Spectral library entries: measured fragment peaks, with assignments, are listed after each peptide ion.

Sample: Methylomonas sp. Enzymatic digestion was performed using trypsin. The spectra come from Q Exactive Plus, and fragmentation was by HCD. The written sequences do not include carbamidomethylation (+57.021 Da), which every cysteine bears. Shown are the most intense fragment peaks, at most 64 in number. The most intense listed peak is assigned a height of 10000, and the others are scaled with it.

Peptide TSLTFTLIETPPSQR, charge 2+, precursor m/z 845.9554
101.070 [403] = immonium Q
110.072 [823]
120.081 [1251] = immonium F
127.087 [533]
129.103 [570]
130.065 [446]
136.076 [531]
143.118 [895]
147.113 [386]
159.092 [1832]
161.092 [449] = a2+
171.077 [535] = b2-H2O+
173.129 [471] = int(SL-CO)
175.119 [1957] = y1+
185.092 [479] = int(PS)
187.144 [471] = int(LT-CO)
189.087 [1342] = b2+
197.129 [753] = int(LT-H2O)
201.123 [422] = int(SL)
215.139 [1510] = int(LT)
221.128 [683] = int(TF-CO)
226.119 [508]
231.114 [571] = int(TF-H2O)
249.123 [1123] = int(TF)
256.202 [482]
284.161 [2783] = b3-H2O+
302.171 [1058] = b3+
332.160 [1304] = int(TFT-H2O)
344.198 [770]
350.171 [653] = int(TFT)
367.198 [835]
385.209 [2062] = b4-H2O+
401.180 [564]
403.221 [1082] = b4+
427.232 [748]
428.212 [431]
445.243 [883]
463.256 [491] = int(LTFT)
470.236 [430] = y4-NH3+
487.261 [1196] = y4+
514.266 [1109]
524.284 [906]
532.276 [909] = b5-H2O+
567.289 [2408] = y5-NH3+
581.332 [500]
584.315 [10000] = y5+
597.302 [756]
615.312 [1014]
627.351 [421]
633.322 [746] = b6-H2O+
641.338 [992]
685.363 [5552] = y6+
710.391 [408]
728.398 [840]
746.410 [670] = b7-H2O+
796.393 [1235] = y7-H2O+
814.406 [7188] = y7+
909.482 [502] = y8-H2O+
927.491 [7783] = y8+
1040.575 [3938] = y9+
1123.613 [453] = y10-H2O+
1141.622 [4414] = y10+
1288.691 [2284] = y11+
1389.739 [1283] = y12+
Estimated probability: 99%